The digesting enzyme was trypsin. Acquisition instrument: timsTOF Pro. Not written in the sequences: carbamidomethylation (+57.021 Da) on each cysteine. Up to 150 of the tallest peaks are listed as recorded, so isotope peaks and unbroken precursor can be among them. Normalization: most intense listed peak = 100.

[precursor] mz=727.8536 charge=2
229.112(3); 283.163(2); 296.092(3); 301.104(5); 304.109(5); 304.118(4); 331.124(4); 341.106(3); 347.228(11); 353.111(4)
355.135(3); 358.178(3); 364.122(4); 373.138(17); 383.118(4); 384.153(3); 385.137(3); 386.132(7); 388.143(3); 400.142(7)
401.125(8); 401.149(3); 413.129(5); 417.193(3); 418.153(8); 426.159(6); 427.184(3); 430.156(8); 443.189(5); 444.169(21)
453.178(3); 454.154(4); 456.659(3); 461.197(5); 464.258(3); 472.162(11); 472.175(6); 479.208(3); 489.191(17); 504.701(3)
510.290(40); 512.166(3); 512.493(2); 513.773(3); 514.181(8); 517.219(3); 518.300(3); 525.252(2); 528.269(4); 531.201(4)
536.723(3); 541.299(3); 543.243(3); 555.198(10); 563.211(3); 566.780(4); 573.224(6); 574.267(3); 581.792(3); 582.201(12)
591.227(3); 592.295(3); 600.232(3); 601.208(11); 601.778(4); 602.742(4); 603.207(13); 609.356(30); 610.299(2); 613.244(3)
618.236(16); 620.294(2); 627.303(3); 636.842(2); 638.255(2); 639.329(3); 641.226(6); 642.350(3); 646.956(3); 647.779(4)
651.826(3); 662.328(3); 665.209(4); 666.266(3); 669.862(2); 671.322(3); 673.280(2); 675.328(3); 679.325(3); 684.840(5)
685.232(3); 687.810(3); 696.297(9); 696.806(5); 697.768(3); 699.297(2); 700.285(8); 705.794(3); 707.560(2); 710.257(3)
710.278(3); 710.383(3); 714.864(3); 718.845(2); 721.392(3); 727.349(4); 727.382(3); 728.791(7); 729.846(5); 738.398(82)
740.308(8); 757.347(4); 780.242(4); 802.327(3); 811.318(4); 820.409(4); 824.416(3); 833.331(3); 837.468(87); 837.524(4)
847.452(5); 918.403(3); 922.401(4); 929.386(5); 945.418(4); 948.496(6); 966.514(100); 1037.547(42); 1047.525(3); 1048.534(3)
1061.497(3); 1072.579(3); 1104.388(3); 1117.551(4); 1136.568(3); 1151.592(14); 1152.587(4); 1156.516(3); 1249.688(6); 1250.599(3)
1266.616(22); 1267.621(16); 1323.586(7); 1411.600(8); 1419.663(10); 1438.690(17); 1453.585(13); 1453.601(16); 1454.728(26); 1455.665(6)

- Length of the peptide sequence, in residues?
  The peptide has 13 residues.

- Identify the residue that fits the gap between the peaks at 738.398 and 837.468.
  Between the peaks lies a gap of 99.070, matching valine (V), for which the residue mass is 99.068.

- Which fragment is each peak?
  347.228 = y3 | 510.290 = y4 | 609.356 = y5 | 738.398 = y6 | 837.468 = y7 | 966.514 = y8 | 1037.547 = y9 | 1151.592 = y10 | 1266.616 = y11 | 304.118 = b3 | 418.153 = b4 | 489.191 = b5 | 618.236 = b6 | 945.418 = b9 | 948.496 = y8-18 | 675.328 = y12-18^2 | 400.142 = b4-18 | 401.125 = b4-17 | 472.162 = b5-17 | 600.232 = b6-18 | 601.208 = b6-17 | 699.297 = b7-18 | 700.285 = b7-17 | 461.197 = a5 | 718.845 = prec-18^2 | 331.124 = int TDN | 430.156 = int DNAE | 479.208 = int EVYS | 401.149 = b4-18 13C | 1152.587 = y10 13C | 1267.621 = y11 13C

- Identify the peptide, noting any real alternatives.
  STDNAEVEVYSLK 99%

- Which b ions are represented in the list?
  b3, b4, b5, b6 and b9.

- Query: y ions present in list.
  y3, y4, y5, y6, y7, y8, y9, y10 and y11.

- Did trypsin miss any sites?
  None present.

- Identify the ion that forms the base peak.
  m/z 966.514 is labelled y8, which refers to the last 8 residues (EVEVYSLK), charge 1+.